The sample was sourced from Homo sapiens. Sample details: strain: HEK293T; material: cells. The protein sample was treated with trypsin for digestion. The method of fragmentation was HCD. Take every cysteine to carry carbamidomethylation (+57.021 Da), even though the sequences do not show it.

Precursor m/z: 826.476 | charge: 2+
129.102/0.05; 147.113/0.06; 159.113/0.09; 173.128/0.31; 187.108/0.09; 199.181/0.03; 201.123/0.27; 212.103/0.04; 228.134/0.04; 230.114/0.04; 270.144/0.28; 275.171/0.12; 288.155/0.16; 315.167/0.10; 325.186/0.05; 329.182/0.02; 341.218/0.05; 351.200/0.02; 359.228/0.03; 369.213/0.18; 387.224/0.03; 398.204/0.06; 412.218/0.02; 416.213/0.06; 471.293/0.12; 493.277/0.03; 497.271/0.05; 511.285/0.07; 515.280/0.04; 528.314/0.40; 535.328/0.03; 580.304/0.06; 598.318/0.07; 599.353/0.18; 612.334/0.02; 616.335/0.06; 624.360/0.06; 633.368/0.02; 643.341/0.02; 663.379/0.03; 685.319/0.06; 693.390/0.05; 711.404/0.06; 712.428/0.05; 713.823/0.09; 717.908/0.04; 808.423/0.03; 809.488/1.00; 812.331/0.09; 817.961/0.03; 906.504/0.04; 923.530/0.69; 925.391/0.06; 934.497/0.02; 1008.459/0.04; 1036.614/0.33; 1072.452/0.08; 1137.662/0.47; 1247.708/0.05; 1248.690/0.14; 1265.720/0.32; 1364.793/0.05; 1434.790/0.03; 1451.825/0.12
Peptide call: TVSVQTLNPLAGPVGAK
ID confidence: 99%
Also possible: none found
PTMs: none | Formula: C73H126N20O23 | Share of listed intensity explained: 88% | Observed mass: 1650.937 Da | Stretches of unproven order: T1-V2, P13-V14
Ions assigned:
y1-H2O 129.102
y1 147.113
VS-CO internal 159.113
a2 173.128
VS internal 187.108
b2 201.123
NP internal 212.103
VQ internal 228.134
QT internal 230.114
b3-H2O 270.144
y3 275.171
b3 288.155
SVQ internal 315.167
LNP internal 325.186
VQT internal 329.182
a4 359.228
b4-H2O 369.213
b4 387.224
SVQT internal 416.213
y5 471.293
b5-H2O 497.271
y6-NH3 511.285
b5 515.280
y6 528.314
b6-H2O 598.318
y7 599.353
b6 616.335
y13-H2O++ 624.360
y13++ 633.368
b7-H2O 711.404
y8 712.428
y15-NH3++ 717.908
y9 809.488
prec-NH3++ 817.961
y10-NH3 906.504
y10 923.530
y11 1036.614
y12 1137.662
y13-H2O 1247.708
y13-NH3 1248.690
y13 1265.720
y14 1364.793
b15 1434.790
y15 1451.825